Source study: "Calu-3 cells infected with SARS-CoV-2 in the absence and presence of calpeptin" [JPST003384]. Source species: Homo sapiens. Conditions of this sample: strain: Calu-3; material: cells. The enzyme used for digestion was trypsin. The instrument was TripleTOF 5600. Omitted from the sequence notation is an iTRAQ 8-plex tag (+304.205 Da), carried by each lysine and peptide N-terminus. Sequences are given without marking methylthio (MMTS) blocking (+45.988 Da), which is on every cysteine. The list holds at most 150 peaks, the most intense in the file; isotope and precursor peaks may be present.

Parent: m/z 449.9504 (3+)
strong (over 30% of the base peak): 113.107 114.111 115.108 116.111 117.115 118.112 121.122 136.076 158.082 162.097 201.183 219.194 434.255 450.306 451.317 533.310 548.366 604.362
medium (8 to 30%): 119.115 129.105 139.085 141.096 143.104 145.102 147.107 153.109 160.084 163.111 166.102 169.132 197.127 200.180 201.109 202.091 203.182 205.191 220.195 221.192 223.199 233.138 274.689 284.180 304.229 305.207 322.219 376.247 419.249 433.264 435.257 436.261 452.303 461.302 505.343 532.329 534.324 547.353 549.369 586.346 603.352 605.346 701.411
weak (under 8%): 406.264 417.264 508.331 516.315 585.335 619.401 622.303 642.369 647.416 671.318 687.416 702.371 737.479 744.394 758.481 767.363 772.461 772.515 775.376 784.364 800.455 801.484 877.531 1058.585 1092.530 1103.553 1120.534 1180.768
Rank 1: EVAPVPK (confidence 75%); else anything else (confidence 25%)
Observed mass: 1346.829 Da
Matched peaks: 113.107 reporter; 114.111 reporter; 115.108 reporter; 116.111 reporter; 117.115 reporter; 118.112 reporter; 119.115 reporter; 121.122 reporter; 274.689 y2^2+; 406.264 a1; 434.255 b1; 435.257 b1 isotope; 548.366 y2; 549.369 y2 isotope; 586.346 b3-H2O; 604.362 b3; 701.411 b4